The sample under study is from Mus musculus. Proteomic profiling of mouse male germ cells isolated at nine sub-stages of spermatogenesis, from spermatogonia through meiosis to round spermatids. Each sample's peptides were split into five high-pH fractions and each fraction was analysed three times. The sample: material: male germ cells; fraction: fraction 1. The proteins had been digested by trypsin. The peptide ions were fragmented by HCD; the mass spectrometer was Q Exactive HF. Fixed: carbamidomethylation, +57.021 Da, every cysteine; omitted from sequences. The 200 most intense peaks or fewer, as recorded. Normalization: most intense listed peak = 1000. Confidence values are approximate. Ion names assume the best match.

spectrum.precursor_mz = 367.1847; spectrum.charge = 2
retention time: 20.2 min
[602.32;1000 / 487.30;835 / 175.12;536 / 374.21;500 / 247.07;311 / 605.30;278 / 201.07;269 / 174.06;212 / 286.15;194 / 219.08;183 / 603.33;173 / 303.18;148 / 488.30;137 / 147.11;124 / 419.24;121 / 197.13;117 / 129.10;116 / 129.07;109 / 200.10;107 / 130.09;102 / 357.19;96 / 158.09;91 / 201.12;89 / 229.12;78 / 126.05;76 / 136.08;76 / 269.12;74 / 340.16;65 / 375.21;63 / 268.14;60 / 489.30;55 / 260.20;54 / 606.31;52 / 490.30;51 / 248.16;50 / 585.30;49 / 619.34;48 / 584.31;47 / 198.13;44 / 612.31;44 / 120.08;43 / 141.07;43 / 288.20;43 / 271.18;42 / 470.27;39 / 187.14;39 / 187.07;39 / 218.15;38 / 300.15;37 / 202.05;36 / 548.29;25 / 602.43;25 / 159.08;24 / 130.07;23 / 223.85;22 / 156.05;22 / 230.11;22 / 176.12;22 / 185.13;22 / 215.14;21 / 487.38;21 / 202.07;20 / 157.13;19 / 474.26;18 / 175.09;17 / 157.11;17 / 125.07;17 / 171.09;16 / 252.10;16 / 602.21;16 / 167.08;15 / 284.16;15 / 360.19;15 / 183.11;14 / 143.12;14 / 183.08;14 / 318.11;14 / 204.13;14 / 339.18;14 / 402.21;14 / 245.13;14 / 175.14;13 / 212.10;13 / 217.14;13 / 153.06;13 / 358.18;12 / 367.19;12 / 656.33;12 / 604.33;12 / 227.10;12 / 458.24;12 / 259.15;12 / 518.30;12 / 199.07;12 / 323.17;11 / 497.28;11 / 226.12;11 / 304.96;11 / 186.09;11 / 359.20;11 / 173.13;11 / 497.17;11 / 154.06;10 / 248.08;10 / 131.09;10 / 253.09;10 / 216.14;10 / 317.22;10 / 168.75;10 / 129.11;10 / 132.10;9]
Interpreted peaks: y1 +R at 175.12; y2 +L at 288.20; y3 +M at 419.24; y4 +E at 548.29; y5 +G at 605.30; b2 +GA at 129.07; b3 +G at 186.09; y1-H2O at 157.11; y2-NH3 at 271.18; y3-NH3 at 402.21; a3 at 158.09; b2 isotope at 130.07; y1 isotope at 176.12; y5 isotope at 606.31
Best match: GAGEMLR
Confidence: 95%
Modified residues: none; Calculated monoisotopic mass: 732.3589 Da; Mass error: -5.5 ppm; Share of listed intensity explained: 17%; Bonds covered: 5 of 6; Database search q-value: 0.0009; Precursor neutral mass: 732.355 Da; Residues the ladder does not order: G1-A2